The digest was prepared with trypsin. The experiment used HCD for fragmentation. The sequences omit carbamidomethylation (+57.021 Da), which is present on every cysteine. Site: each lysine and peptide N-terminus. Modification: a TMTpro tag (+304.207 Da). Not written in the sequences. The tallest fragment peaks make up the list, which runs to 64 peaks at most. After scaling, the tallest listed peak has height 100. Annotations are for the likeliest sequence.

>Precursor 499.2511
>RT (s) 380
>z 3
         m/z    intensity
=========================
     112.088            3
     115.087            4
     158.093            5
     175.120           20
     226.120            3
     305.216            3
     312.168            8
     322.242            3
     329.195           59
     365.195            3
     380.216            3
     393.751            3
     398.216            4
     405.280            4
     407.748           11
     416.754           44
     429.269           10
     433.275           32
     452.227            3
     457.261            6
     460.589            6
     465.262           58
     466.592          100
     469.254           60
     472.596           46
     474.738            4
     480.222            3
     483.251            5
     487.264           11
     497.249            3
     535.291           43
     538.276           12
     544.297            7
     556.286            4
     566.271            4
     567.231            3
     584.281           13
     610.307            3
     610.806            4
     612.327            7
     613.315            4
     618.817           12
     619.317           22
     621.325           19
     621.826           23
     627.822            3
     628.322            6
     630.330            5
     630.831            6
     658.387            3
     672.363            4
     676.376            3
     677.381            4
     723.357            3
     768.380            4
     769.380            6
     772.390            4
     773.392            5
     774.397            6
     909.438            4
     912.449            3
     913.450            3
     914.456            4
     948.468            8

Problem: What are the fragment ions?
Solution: y1 +R = 175.120 | y3 +PG = 329.195 | y5 +AS[Phospho] = 567.231 | b1 +Q = 433.275 | b3 +PQ = 658.387 | b4^2 +R = 407.748 | b5^2 +D = 465.262 | b7^2 +AS[Phospho] = 584.281 | y1-17 = 158.093 | y3-17 = 312.168 | y4-98 = 398.216 | y5-98 = 469.254 | y9-98^2 = 483.251 | b7-98^2 = 535.291 | b9-98^2 = 612.327 | a1 = 405.280 | p-98^3 = 466.592 | PQ internal = 226.120 | PQRD internal = 497.249 | immonium R-17 = 112.088 | whole tag = 305.216

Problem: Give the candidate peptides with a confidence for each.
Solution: QPQRDAS[Phospho]PGR
Est. probability: 0.99
Other possibilities: none close

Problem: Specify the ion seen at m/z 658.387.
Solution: At m/z 658.387 the ion is b3, which denotes the first 3 residues (QPQ), charge 1+.

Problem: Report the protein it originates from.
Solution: Synapsin-1 (Syn1, O88935), residues 421 to 430.

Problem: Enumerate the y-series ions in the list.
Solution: y1, y3 and y5.